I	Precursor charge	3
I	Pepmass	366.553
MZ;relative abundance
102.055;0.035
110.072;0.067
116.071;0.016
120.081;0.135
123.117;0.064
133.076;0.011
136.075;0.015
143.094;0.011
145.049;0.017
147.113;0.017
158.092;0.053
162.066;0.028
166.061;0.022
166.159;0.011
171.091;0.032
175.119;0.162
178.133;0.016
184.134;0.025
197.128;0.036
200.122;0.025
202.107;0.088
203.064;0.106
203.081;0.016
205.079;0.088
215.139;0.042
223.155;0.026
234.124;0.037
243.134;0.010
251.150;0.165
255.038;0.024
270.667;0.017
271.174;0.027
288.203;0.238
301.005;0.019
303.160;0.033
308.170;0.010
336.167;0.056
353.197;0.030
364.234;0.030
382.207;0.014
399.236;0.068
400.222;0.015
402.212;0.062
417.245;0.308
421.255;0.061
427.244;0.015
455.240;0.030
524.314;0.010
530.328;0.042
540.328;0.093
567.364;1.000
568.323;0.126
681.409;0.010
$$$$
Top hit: LHIGFIEIR
ID confidence: 99%
Lower-ranked matches: nothing close
Mods: none; Calculated mass: 1096.6393 Da; Intensity explained: 48%; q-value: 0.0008; Taxon: Danio rerio; Stretches of unproven order: L1-H2
Identified fragments:
102.055	immonium E
110.072	immonium H
120.081	immonium F
158.092	y1-NH3
175.119	y1
200.122	y3-H2O++
215.139	IE-CO internal
223.155	a2
243.134	IE internal
251.150	b2
271.174	y2-NH3
288.203	y2
308.170	HIG internal
364.234	b3
399.236	y3-H2O
400.222	y3-NH3
417.245	y3
421.255	b4
455.240	HIGF internal
530.328	y4
540.328	a5
568.323	b5
681.409	b6

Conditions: Sample species: Danio rerio. Recorded for this sample: material: larval heads. Proteolysis: trypsin. Mass spectrometer: Q Exactive. Peaks come from MaxQuant's processed lists, in which most multiply charged fragments are given as 1+.